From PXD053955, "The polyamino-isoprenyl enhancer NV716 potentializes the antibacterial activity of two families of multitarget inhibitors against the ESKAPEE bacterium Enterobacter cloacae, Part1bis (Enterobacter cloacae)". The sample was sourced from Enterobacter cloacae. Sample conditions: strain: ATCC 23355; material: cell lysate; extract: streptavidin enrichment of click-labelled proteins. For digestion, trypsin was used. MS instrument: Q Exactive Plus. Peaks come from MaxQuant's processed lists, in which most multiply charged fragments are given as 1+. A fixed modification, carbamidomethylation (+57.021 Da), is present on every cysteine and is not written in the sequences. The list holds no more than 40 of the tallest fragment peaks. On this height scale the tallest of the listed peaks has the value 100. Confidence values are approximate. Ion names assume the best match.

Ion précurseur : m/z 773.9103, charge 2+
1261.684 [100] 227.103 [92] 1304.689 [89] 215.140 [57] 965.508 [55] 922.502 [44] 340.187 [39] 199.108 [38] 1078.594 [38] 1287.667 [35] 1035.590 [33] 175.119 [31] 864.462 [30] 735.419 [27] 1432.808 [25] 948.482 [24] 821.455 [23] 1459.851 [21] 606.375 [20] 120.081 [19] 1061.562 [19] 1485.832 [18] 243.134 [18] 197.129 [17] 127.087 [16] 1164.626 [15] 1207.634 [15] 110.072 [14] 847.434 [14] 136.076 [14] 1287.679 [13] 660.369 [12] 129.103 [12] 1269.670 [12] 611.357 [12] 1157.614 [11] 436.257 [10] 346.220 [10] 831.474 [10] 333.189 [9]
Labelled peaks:
Imm-F: 120.081
y_1: 175.119
internal PE-28: 199.108
a_2: 215.140
internal PE: 227.103
b_2: 243.134
b_3: 340.187
y_2: 346.220
y_4: 606.375
y_5: 735.419
y_6-17: 847.434
y_6: 864.462
y_7-17: 948.482
y_7: 965.508
y_8-17: 1061.562
y_8: 1078.594
y_9: 1207.634
y_10-17: 1287.667
y_10: 1304.689
Plausible peptides:
#1 ELPELTEEFIK(+43.01)R [0.90]
Calculated mass: 1545.8039 Da | Precursor mass error: +1.4 ppm | Intensity explained: 60% | Bond coverage: 9 of 11 | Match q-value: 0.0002 | Precursor neutral mass: 1545.806 Da